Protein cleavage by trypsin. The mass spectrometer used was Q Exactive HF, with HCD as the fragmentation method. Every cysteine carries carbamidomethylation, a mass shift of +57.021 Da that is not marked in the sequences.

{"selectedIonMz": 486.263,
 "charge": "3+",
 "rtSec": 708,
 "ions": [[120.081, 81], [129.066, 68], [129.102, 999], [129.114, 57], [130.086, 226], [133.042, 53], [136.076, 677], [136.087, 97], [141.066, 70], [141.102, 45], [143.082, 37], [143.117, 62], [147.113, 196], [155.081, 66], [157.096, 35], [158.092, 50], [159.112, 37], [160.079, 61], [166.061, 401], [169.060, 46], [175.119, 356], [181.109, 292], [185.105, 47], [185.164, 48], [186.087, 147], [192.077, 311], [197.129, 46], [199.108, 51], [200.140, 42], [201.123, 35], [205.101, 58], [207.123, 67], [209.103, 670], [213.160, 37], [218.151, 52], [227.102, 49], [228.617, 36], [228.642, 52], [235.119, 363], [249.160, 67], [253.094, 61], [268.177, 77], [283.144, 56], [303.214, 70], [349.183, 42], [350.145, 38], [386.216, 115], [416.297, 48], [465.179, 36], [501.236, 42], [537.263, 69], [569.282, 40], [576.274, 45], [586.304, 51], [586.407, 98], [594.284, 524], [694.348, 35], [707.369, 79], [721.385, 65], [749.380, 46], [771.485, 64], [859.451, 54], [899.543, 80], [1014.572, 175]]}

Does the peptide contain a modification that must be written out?
No.

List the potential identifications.
1) AHPHDGAGQGLIKR - confident, 99%

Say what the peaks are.
175.119 y(1) | 303.214 y(2) | 416.297 y(3) | 586.407 y(5) | 771.485 y(7) | 899.543 y(9) | 1014.572 y(10) | 209.103 b(2) | 158.092 y(1)-NH3 | 200.140 y(3)-NH3 2+ | 569.282 b(12)-NH3 2+ | 181.109 a(2) | 186.087 internal-GAG | 350.145 internal-PHD | 129.114 imm R

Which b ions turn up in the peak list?
b2.

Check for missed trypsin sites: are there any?
Number missed: 1, directly after K13.

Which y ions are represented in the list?
y1, y2, y3, y5, y7, y9 and y10.